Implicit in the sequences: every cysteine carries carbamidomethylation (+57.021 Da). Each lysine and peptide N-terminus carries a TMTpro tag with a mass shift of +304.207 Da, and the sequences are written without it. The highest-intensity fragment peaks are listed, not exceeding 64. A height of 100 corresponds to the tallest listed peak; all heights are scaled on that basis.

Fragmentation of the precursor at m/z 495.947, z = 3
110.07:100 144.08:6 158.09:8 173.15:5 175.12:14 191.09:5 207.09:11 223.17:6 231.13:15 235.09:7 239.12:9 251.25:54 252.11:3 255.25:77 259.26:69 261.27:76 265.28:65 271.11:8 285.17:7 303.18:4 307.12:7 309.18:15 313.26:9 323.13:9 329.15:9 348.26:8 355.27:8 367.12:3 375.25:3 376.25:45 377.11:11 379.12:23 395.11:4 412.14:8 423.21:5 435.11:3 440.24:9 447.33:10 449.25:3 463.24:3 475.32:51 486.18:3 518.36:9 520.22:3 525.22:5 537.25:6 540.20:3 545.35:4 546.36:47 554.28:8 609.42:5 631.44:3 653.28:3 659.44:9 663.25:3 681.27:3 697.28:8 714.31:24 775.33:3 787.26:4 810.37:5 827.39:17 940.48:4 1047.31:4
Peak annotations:
  110.07 imm(H)
  158.09 y1-17
  175.12 y1
  303.18 y2
  348.26 a1
  376.25 b1
  412.14 internal CNH
  423.21 y3-17
  440.24 y3
  447.33 a2
  475.32 b2
  518.36 a3
  525.22 internal LCNH
  537.25 y4-17
  546.36 b3
  554.28 y4
  631.44 a4
  659.44 b4
  697.28 y5-17
  714.31 y5
  810.37 y6-17
  827.39 y6
  940.48 y7
Leading candidate: AVAILCNHQR
Reliability: 99%
Close rivals: nothing close
Modifications: only the fixed ones | Chemical formula: C57[13C]7H109N19[15N]2O17S | Calculated mass: 1484.8207 Da | Share of listed intensity explained: 42%

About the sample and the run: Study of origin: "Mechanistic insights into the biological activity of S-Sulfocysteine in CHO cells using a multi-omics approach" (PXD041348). Material from Cricetulus griseus was analysed. The protein sample was treated with trypsin for digestion. Measured on timsTOF Pro.